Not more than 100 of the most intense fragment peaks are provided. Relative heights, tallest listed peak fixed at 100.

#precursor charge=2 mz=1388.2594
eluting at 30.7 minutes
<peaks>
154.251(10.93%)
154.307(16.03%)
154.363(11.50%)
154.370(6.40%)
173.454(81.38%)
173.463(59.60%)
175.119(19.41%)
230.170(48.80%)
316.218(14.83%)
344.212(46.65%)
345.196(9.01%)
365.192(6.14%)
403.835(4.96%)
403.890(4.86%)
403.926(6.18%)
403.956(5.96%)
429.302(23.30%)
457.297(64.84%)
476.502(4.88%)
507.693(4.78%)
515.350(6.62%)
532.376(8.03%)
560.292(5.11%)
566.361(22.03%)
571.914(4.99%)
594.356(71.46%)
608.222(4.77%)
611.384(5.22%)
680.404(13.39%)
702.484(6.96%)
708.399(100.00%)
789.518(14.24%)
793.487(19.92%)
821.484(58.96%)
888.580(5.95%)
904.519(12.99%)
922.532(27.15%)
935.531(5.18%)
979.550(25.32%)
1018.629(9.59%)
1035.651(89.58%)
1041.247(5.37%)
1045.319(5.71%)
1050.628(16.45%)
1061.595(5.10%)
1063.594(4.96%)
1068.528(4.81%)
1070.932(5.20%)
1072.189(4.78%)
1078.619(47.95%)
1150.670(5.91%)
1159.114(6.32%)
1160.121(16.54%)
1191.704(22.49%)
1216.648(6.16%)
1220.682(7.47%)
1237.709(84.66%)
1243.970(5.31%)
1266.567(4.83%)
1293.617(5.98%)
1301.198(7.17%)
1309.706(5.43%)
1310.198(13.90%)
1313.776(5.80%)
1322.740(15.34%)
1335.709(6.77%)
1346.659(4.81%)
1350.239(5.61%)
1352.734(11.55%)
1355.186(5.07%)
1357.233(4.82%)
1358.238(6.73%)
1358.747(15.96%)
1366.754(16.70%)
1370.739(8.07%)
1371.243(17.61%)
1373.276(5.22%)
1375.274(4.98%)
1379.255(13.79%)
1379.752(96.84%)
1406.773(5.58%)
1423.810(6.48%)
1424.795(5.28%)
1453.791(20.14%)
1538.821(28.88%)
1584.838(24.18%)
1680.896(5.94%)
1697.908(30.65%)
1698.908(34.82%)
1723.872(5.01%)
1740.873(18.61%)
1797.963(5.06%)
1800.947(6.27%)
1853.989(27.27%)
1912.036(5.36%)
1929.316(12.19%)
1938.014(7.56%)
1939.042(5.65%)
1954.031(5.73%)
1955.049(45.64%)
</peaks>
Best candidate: (+229.16)-NLHNITGVLMTDSDFVSAVK(+229.16)R, 0.90
Modifications: a TMT 6/10/11-plex tag on the N-terminus and a TMT 6/10/11-plex tag on K20 | Molecular formula: C116[13C]8H205N31[15N]2O36S | Precursor error: -4.0 ppm | Bond coverage: 19 of 20 | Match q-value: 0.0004 | Protein: A-kinase anchor protein 4 (AKAP4, Q5JQC9) | Residues: 389-409 | Protein's organism: Homo sapiens | Stretches of unproven order: A18-V19
Matched peaks:
  175.119 y1
  532.376 y2
  702.484 y4
  789.518 y5
  888.580 y6
  1035.651 y7
  1150.670 y8
  1237.709 y9
  1352.734 y10
  1453.791 y11
  1584.838 y12
  1697.908 y13
  1853.989 y15
  1955.049 y16
  1160.121 y19²⁺
  1216.648 y20²⁺
  344.212 b1
  457.297 b2
  594.356 b3
  708.399 b4
  821.484 b5
  922.532 b6
  979.550 b7
  1078.619 b8
  1191.704 b9
  1322.740 b10
  1538.821 b12
  1740.873 b14
  1301.198 b20²⁺
  515.350 y2-NH3
  1018.629 y7-NH3
  1220.682 y9-NH3
  1335.709 y10-NH3
  1680.896 y13-NH3
  1938.014 y16-NH3
  904.519 b6-H2O
  1061.595 b8-NH3
  1406.773 b11-NH3
  316.218 a1
  429.302 a2
  566.361 a3
  680.404 a4
  793.487 a5
  1050.628 a8
  1379.255 parent-H2O²⁺
  1379.752 parent-NH3²⁺
  365.192 LHN internal
  230.170 whole tag
  1698.908 y13 M+1

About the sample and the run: Origin (species): Homo sapiens. Sample details: material: sperm from semen; clinical group: normal. The digestion used trypsin. Instrument and fragmentation method: Orbitrap Fusion, HCD.